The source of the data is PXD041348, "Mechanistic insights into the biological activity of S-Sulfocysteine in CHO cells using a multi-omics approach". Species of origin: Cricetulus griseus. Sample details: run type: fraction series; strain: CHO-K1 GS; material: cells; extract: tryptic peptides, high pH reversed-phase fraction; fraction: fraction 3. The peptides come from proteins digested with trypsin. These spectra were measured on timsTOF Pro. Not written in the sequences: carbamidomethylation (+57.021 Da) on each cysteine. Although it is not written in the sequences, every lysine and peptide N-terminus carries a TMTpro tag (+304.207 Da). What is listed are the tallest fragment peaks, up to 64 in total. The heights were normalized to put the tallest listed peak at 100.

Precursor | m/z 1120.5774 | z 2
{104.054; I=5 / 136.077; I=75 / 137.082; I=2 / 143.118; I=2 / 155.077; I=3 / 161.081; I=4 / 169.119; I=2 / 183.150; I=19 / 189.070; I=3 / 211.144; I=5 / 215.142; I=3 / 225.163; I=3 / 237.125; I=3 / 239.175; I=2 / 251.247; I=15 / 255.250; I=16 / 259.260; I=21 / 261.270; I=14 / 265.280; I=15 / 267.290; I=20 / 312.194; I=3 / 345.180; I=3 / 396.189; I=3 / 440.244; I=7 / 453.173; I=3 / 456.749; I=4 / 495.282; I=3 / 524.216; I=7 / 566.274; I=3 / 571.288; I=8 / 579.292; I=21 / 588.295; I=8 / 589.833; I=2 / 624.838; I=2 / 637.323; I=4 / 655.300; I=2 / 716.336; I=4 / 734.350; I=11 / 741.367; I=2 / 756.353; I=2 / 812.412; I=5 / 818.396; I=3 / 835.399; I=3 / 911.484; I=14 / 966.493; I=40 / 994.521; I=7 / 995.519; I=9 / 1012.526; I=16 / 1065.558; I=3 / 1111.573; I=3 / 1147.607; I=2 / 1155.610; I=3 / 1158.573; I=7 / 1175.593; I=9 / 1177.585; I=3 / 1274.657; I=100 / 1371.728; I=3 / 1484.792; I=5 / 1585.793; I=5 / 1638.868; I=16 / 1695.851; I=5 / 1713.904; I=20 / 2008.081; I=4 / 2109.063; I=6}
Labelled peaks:
* 1274.657 = b9
* 136.077 = imm(Y)
* 966.493 = y9
* 1713.904 = b14
* 183.150 = int(PL-CO)
* 1012.526 = b7
* 1638.868 = b13-H2O
* 911.484 = b6
* 1175.593 = b8
* 571.288 = int(PLTAGM)
* 994.521 = b7-H2O
* 2109.063 = b17
* 1484.792 = b11
* 812.412 = b5
* 104.054 = imm(M)
* 211.144 = int(PL)
* 1111.573 = parent-H2O^2
* 312.194 = int(PLT)
* 189.070 = int(GM)
* 566.274 = y5-H2O
* 1065.558 = y10
* 1371.728 = b10
* 215.142 = y2-H2O
* 756.353 = y7
* 741.367 = b4
* 655.300 = y6
* 137.082 = imm(Y) isotope
Putative peptide: DGTYAVTYVPLTAGMYTL
Estimated confidence: 99%
Alternative assignments: none close
Chemical formula: C97[13C]7H159N19[15N]2O31S
Precursor error: -0.2 ppm
Explained intensity: 61%
Bonds covered: 11 of 17
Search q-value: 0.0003
Observed mass: 2239.140 Da
Order not fixed by the main ion series: D1-Y4, A13-G14, M15-T17